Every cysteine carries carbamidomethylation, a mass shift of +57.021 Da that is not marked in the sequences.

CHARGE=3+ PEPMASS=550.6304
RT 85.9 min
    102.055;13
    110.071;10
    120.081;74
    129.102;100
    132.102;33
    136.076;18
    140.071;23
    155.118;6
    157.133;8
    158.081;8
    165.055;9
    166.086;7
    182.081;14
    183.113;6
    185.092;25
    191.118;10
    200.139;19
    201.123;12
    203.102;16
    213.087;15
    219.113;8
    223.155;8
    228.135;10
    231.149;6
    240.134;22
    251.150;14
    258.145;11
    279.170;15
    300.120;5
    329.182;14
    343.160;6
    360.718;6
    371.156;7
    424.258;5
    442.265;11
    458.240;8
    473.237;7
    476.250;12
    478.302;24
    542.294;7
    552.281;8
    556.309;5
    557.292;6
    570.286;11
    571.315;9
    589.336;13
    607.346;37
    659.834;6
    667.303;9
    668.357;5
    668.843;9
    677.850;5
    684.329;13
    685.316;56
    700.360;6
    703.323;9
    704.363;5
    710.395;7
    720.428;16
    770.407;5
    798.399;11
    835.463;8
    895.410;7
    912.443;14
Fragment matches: 102.055 is a1, 120.081 is imm F, 132.102 is y1, 191.118 is AF-CO internal, 200.139 is AK internal, 203.102 is a2, 213.087 is b2-H2O, 219.113 is AF internal, 228.135 is IN internal, 240.134 is EK-H2O internal, 258.145 is EK internal, 279.170 is y2, 300.120 is b3-H2O, 329.182 is EKA internal, 343.160 is b7-H2O++, 360.718 is y6++, 371.156 is b4-H2O, 442.265 is IEKA internal, 476.250 is EKAF internal, 478.302 is y4, 570.286 is b6-H2O, 589.336 is y5-H2O, 607.346 is y5, 677.850 is b13-NH3++, 685.316 is b7-H2O, 703.323 is b7, 710.395 is y13++, 720.428 is y6, 798.399 is b8-H2O, 912.443 is b9-H2O
Peptide: ETSAKAN[+0.9840]INIEKAFL - fair; ETSAKANIN[+0.9840]IEKAFL - speculative
Protein's organism: Homo sapiens | Measured neutral mass: 1648.869 Da

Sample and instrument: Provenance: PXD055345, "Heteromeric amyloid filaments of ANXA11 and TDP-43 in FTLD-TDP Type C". In terms of species, the sample is from Homo sapiens. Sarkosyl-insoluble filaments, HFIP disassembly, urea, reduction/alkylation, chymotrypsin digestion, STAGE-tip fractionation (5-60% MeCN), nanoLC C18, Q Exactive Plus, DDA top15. Sample details: material: prefrontal cortex, sarkosyl-insoluble filament extract; clinical group: FTLD-TDP type C; extract: sarkosyl-insoluble, chymotrypsin digest; fraction: 3. Digestion enzyme: chymotrypsin. The measurements used Q Exactive Plus as the mass spectrometer and HCD for fragmentation.